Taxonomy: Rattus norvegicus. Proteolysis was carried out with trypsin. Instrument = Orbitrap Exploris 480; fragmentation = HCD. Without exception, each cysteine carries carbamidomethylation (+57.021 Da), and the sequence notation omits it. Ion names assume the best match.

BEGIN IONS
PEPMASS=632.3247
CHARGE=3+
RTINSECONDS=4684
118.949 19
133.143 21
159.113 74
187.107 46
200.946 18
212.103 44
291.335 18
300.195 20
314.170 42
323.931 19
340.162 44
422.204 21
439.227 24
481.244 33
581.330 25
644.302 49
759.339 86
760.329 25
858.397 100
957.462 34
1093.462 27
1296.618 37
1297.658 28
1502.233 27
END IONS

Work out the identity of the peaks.
- 159.113: a2
- 187.107: b2
- 212.103: internal-PN
- 300.195: b3
- 314.170: internal-LAE
- 340.162: internal-PNQ
- 439.227: internal-VPNQ
- 481.244: y4
- 581.330: b6-H2O
- 644.302: y5
- 759.339: y6
- 858.397: y7
- 957.462: y8
- 1296.618: y11

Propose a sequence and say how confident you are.
1) SVLAEVPNQVVDYYNGK	high